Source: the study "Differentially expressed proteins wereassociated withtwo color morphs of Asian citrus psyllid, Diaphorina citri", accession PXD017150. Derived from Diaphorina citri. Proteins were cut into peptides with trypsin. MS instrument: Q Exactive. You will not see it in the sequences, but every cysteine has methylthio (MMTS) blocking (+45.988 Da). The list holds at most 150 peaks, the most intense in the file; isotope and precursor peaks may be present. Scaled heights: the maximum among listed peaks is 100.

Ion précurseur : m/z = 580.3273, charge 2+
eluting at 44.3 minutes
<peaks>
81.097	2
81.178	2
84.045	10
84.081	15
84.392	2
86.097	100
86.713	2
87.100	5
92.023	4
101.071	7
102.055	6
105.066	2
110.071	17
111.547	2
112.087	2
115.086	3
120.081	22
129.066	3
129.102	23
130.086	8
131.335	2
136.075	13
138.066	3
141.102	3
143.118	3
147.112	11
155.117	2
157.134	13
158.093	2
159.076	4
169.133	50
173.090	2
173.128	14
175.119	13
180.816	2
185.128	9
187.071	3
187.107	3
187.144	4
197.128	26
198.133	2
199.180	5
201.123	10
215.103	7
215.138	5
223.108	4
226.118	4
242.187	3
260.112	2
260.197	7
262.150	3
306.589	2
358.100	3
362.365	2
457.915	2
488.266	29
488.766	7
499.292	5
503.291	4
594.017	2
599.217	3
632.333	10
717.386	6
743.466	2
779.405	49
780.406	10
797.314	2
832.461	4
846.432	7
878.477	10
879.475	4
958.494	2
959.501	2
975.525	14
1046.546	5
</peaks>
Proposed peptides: {"IAPVFEQLSR": "near certain"}
Mods: none
Molecular formula: C53H86N14O15
Precursor mass error: +0.3 ppm
Explained intensity: 66%
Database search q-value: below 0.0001
Species: Diaphorina citri
Residues the ladder does not order: I1-A2, Q7-L8
Interpreted peaks:
m/z 175.119: y1
m/z 262.150: y2
m/z 503.291: y4
m/z 632.333: y5
m/z 779.405: y6
m/z 878.477: y7
m/z 975.525: y8
m/z 488.266: y8²⁺
m/z 185.128: b2
m/z 158.093: y1-NH3
m/z 958.494: y8-NH3
m/z 157.134: a2
m/z 169.133: PV-CO internal
m/z 173.128: LS-CO internal
m/z 197.128: PV internal
m/z 201.123: LS internal
m/z 84.045: Imm-E-H2O
m/z 86.097: Imm-L/I
m/z 101.071: Imm-Q
m/z 102.055: Imm-E
m/z 112.087: Imm-R-NH3
m/z 120.081: Imm-F
m/z 87.100: Imm-L/I iso1
m/z 198.133: PV internal iso1
m/z 488.766: y8²⁺ iso1
m/z 780.406: y6 iso1
m/z 879.475: y7 iso1
m/z 959.501: y8-NH3 iso1